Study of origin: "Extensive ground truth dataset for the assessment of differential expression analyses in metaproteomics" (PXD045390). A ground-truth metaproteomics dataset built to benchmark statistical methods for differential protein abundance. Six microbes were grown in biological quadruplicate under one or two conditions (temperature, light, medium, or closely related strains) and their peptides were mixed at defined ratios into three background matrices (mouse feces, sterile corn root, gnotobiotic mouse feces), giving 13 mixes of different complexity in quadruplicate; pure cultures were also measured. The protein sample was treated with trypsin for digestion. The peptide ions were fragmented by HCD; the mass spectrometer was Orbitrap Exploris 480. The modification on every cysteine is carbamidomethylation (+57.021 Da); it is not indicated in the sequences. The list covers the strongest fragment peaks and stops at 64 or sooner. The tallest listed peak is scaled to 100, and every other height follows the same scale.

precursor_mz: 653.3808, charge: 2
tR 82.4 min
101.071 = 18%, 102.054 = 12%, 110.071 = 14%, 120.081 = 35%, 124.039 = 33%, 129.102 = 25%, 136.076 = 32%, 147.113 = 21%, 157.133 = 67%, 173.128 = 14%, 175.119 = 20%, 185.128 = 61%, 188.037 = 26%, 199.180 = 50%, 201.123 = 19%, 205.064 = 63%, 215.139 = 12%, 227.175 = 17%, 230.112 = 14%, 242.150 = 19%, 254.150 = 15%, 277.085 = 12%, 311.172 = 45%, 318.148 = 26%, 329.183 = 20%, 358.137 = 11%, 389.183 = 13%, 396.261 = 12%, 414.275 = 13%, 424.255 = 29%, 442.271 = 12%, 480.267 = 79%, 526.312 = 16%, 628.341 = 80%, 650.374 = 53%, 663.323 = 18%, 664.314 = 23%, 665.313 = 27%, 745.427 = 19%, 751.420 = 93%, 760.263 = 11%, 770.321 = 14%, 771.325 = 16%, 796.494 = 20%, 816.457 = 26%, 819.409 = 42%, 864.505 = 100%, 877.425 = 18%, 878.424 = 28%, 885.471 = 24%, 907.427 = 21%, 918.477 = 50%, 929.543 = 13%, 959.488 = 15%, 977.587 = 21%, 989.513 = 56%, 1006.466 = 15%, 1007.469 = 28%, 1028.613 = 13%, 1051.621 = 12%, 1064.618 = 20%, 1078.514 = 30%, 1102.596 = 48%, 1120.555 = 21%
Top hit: AGLSILTGIPHAR
Confidence in the match: 90%
Mods: none | Theoretical neutral mass: 1304.7565 Da | Precursor mass error: -7.2 ppm | Matched intensity: 29% | Backbone bonds with an ion: 7 of 12 | Residues the ladder does not order: A1-L3, G8-I9, P10-A12
Labelled peaks: 175.119 = y1; 480.267 = y4; 650.374 = y6; 751.420 = y7; 864.505 = y8; 977.587 = y9; 1064.618 = y10; 242.150 = b3; 329.183 = b4; 442.271 = b5; 311.172 = b4-H2O; 424.255 = b5-H2O; 101.071 = a2; 110.071 = imm. H
Looks chimeric with: GM[+15.9949]LAVDLVESEK [z=2] - 147.113 = y1; 205.064 = b2; 318.148 = b3; 389.183 = b4; 819.409 = y7; 918.477 = y8; 989.513 = y9; 1102.596 = y10